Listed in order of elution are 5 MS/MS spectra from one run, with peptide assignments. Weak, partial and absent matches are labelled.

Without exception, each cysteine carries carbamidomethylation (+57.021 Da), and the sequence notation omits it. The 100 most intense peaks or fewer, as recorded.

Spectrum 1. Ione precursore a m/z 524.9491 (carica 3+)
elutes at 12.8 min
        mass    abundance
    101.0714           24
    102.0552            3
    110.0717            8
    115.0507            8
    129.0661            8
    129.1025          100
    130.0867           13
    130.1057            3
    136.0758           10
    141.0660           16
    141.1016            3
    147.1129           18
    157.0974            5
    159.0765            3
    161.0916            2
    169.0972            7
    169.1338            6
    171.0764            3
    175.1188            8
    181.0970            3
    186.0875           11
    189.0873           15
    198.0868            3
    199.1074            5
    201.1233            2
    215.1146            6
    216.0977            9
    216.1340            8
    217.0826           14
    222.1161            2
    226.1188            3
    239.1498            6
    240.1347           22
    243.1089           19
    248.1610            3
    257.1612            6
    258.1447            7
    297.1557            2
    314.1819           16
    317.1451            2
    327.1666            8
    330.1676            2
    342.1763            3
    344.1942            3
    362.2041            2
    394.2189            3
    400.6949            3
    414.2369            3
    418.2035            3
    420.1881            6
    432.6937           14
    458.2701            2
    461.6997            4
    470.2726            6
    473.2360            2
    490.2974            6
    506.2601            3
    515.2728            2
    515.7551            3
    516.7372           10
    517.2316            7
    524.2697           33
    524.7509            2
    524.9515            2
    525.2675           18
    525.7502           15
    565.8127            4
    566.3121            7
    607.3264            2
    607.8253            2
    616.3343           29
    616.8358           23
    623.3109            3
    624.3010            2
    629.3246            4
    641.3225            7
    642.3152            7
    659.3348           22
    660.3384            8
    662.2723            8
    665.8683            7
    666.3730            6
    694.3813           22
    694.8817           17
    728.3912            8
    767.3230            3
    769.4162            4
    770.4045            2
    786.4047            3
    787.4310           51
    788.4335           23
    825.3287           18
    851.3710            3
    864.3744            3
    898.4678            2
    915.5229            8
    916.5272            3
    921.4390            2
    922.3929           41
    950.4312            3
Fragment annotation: none made
Proposed sequence: no reliable match

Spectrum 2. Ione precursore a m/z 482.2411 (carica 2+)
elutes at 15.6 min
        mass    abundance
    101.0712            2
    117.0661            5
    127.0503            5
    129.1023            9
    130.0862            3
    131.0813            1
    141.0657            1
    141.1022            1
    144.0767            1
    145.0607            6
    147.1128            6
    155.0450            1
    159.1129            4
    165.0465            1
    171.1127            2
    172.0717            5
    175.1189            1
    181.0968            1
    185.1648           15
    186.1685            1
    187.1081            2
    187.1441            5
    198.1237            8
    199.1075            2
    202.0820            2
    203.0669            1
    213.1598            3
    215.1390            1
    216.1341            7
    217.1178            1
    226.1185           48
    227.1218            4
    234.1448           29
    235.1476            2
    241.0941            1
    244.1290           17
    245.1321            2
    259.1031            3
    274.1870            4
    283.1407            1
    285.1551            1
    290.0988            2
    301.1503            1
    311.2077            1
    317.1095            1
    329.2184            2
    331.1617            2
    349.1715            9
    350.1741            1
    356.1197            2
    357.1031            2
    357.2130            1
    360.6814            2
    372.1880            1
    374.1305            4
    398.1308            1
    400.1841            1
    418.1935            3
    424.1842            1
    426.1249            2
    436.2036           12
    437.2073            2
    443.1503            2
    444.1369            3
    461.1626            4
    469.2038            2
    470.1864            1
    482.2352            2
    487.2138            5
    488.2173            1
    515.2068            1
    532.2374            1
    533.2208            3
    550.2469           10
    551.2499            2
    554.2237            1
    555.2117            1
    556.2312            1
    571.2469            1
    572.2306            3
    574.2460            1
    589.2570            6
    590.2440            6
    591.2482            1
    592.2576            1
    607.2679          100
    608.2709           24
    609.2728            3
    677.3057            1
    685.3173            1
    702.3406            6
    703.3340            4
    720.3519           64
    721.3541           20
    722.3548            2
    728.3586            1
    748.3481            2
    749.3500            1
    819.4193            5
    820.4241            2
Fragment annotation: 147.1128 is y1, 234.1448 is y2, 349.1715 is y3, 436.2036 is y4, 550.2469 is y5, 607.2679 is y6, 720.3519 is y7, 360.6814 is y7 2+, 819.4193 is y8, 145.0607 is b2, 244.1290 is b3, 357.2130 is b4, 129.1023 is y1-H2O, 130.0862 is y1-NH3, 217.1178 is y2-NH3, 331.1617 is y3-H2O, 418.1935 is y4-H2O, 532.2374 is y5-H2O, 533.2208 is y5-NH3, 589.2570 is y6-H2O, 590.2440 is y6-NH3, 702.3406 is y7-H2O, 127.0503 is b2-H2O, 226.1185 is b3-H2O, 117.0661 is a2, 216.1341 is a3, 329.2184 is a4, 144.0767 is internal-GN-CO, 159.1129 is internal-SV-CO, 171.1127 is internal-IG, 172.0717 is internal-GN, 185.1648 is internal-VI-CO, 187.1081 is internal-SV, 202.0820 is internal-NS, 203.0669 is internal-SD, 213.1598 is internal-VI, 241.0941 is internal-GNS-H2O, 259.1031 is internal-GNS, 285.1551 is internal-IGN, 290.0988 is internal-SDS, 317.1095 is internal-NSD, 372.1880 is internal-IGNS, 374.1305 is internal-GNSD, 186.1685 is internal-VI-CO isotope, 227.1218 is b3-H2O isotope, 235.1476 is y2 isotope, 245.1321 is b3 isotope, 350.1741 is y3 isotope, 437.2073 is y4 isotope, 551.2499 is y5 isotope, 591.2482 is y6-NH3 isotope, 608.2709 is y6 isotope, 609.2728 is y6 2nd isotope, 721.3541 is y7 isotope, 722.3548 is y7 2nd isotope, 820.4241 is y8 isotope
Proposed sequence: GSVIGNSDSK
Estimated confidence: 0.99
Intensity explained: 86%

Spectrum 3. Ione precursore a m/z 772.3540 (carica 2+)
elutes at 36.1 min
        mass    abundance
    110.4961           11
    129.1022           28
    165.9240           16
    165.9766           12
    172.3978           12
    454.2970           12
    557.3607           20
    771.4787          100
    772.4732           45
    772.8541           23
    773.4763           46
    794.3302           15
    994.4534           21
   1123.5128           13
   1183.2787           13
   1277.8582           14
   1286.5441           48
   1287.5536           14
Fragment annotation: 794.3302 is y6, 994.4534 is y8, 1123.5128 is y9, 1286.5441 is y10, 1287.5536 is y10 isotope
Proposed sequence: KEYETVFDDNQR
Estimated confidence: 0.90
Intensity explained: 24%

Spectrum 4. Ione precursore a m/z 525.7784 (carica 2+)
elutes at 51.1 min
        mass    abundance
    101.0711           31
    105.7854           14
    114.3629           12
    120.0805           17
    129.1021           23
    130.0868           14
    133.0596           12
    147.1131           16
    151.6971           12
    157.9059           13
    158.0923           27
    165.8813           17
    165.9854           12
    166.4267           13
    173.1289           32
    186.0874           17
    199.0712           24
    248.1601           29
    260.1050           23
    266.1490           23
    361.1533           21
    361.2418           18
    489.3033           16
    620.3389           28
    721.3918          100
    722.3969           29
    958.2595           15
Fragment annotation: 147.1131 is y1, 248.1601 is y2, 361.2418 is y3, 489.3033 is y4, 620.3389 is y5, 721.3918 is y6, 129.1021 is y1-H2O, 130.0868 is y1-NH3, 199.0712 is b2-H2O, 260.1050 is internal-MQ, 361.1533 is internal-TMQ, 101.0711 is imm Q, 722.3969 is y6 isotope
Proposed sequence: [+42.0106]-SSLTMQITK
Estimated confidence: 0.99
Intensity explained: 61%

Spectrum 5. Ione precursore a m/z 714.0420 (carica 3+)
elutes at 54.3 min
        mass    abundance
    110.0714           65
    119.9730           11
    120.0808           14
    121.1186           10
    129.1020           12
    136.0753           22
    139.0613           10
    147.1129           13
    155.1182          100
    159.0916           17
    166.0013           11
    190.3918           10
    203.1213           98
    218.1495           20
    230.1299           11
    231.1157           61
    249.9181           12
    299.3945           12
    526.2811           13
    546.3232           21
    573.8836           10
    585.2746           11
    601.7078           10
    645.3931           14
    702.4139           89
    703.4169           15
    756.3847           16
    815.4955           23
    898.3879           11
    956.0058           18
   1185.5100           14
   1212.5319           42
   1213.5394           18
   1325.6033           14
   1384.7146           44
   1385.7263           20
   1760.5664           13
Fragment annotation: 147.1129 is y1, 218.1495 is y2, 546.3232 is y6, 645.3931 is y7, 702.4139 is y8, 815.4955 is y9, 231.1157 is b2, 756.3847 is b7, 1212.5319 is b11, 129.1020 is y1-H2O, 203.1213 is a2, 110.0714 is imm H, 120.0808 is imm F, 703.4169 is y8 isotope, 1213.5394 is b11 isotope
Proposed sequence: VMVFAAHPDDEIIGVGGTLAK
Estimated confidence: 0.90
Intensity explained: 56% | Species: Bacillus amyloliquefaciens

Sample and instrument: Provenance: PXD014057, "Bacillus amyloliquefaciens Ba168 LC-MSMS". The sample comes from Bacillus amyloliquefaciens. Sample details: strain: Ba168 (CGMCC 6462); material: culture supernatant proteins; medium: inorganic nitrogen medium (glucose, ammonium sulfate); time: 72 h; extract: ammonium sulfate precipitate, tryptic digest. Proteolytic enzyme: trypsin. MS used: Q Exactive.